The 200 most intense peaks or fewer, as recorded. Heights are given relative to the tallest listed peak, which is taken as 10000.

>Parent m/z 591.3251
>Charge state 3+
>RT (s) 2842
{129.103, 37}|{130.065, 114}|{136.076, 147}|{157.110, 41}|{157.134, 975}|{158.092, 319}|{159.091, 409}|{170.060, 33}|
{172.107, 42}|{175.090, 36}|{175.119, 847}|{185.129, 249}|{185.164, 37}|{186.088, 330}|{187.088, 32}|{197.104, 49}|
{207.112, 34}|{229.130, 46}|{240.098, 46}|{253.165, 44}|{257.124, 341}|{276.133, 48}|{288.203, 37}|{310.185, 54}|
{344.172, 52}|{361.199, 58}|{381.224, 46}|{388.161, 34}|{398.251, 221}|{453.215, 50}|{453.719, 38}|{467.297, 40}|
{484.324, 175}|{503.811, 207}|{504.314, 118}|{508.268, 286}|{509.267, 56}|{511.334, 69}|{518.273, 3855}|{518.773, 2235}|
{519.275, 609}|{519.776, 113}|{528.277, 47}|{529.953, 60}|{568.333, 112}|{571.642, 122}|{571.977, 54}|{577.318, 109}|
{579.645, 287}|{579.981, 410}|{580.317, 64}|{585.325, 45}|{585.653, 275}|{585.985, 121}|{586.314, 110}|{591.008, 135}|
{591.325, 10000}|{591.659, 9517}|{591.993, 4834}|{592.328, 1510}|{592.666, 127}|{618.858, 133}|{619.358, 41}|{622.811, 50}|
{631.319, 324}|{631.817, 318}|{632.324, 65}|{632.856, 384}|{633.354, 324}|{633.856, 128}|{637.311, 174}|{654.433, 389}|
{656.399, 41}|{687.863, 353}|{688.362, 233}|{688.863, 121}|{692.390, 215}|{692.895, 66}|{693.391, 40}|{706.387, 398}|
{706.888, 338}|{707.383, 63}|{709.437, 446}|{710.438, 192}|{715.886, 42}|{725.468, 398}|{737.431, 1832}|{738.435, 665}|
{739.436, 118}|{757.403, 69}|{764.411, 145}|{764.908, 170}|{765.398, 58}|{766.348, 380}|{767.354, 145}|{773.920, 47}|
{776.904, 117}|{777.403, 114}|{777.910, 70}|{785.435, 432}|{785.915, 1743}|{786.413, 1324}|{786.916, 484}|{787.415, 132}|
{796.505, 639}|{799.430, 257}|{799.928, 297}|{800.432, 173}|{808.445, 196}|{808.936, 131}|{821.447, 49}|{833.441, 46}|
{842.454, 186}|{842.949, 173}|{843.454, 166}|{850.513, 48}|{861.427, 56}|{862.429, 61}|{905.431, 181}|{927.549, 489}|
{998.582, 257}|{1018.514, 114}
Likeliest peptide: ALGRLPELREEFWR (confidence 99%)
Mods: none
Theoretical neutral mass: 1770.9529 Da
Share of listed intensity explained: 87%
Bond coverage: 10 of 13
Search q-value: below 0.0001
Protein: succinate dehydrogenase (sdhA, Q0RE27)
Protein positions: 533-546
Residues the ladder does not order: A1-L2, G3-R4, P6-E7
Fragment annotation: 157.110 = y1-H2O; 157.134 = a2; 158.092 = y1-NH3; 159.091 = Imm-W; 175.119 = y1; 185.129 = b2; 344.172 = y2-NH3; 361.199 = y2; 381.224 = b4-NH3; 398.251 = b4; 453.215 = y6-NH3++; 453.719 = y6-NH3++ M+1; 503.811 = b9++; 504.314 = b9++ M+1; 508.268 = y3; 509.267 = y3 M+1; 511.334 = b5; 518.273 = y7++; 518.773 = y7++ M+1; 519.275 = y7++ M+2; 519.776 = y7++ M+3; 528.277 = int. ELRE; 529.953 = y12+++; 568.333 = b10++; 585.325 = prec-H2O+++; 585.653 = prec-NH3+++; 585.985 = prec-NH3+++ M+1; 586.314 = prec-NH3+++ M+2; 591.325 = prec+++; 591.659 = prec+++ M+1; 591.993 = prec+++ M+2; 592.328 = prec+++ M+3; 622.811 = y9-NH3++; 631.319 = y9++; 631.817 = y9++ M+1; 632.324 = y9++ M+2; 632.856 = b11++; 633.354 = b11++ M+1; 633.856 = b11++ M+2; 637.311 = y4; 687.863 = y10++; 688.362 = y10++ M+1; 688.863 = y10++ M+2; 706.387 = b12++; 706.888 = b12++ M+1; 707.383 = b12++ M+2; 709.437 = a7; 710.438 = a7 M+1; 737.431 = b7; 738.435 = b7 M+1; 739.436 = b7 M+2; 757.403 = y11-NH3++; 766.348 = y5; 767.354 = y5 M+1; 785.915 = y12-NH3++; 786.413 = y12-NH3++ M+1; 786.916 = y12-NH3++ M+2; 787.415 = y12-NH3++ M+3; 799.430 = b13++; 799.928 = b13++ M+1; 800.432 = b13++ M+2; 842.454 = y13-NH3++; 842.949 = y13-NH3++ M+1; 843.454 = y13-NH3++ M+2; 850.513 = b8; 905.431 = y6-NH3; 1018.514 = y7-NH3

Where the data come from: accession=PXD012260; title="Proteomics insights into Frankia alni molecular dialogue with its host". The sample was sourced from Frankia alni ACN14a. Sample details: strain: ACN14a. enzyme=trypsin. Run on Q Exactive.